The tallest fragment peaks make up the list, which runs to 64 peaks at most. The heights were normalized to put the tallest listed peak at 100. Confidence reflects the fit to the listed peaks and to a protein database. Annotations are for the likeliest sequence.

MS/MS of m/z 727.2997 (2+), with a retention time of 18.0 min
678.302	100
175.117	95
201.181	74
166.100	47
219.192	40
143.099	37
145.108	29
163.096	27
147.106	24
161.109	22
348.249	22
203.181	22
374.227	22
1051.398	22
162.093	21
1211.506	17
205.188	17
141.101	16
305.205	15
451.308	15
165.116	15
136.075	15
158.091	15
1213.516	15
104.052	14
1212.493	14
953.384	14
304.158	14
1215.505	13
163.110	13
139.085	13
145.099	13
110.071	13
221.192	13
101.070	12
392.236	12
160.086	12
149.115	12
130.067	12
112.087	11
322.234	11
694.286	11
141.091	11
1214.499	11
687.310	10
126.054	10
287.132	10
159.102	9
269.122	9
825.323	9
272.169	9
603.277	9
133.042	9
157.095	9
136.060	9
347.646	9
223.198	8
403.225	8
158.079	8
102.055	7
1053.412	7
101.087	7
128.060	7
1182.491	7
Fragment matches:
  678.302 p-H3PO4++
  175.117 y1
  158.091 y1-NH3
  104.052 Imm-M
  953.384 b5-H3PO4
  304.158 y2
  101.070 Imm-Q
  112.087 Imm-R-NH3
  694.286 b3-H3PO4
  287.132 y2-NH3
  825.323 b4-H3PO4
  133.042 Imm-C(cam)
  403.225 y3
  102.055 Imm-E
Peptide call: [+304.2054]-S[+79.9663]C[+57.0215]C[+57.0215]MQVER
Confidence: 0.99
Other contenders: n/a
Modified residues: an iTRAQ 8-plex tag on the N-terminus, phosphorylation on S1, carbamidomethylation on C2 and carbamidomethylation on C3
Chemical formula: C46[13C]7H93N17[15N]O21PS3
Explained intensity: 28%
Bond coverage: 3 of 7

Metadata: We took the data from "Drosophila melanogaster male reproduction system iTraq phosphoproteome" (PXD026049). Source species: Drosophila melanogaster. Experimental condition: material: male reproductive system (testis, accessory gland, ejaculatory duct, ejaculatory bulb); extract: TiO2 phosphopeptide enrichment; mixed conditions: Wolbachia wMel-infected and uninfected males, 3 replicates each. Peptides were generated by digestion with trypsin. MS/MS on Q Exactive HF, fragmentation by HCD.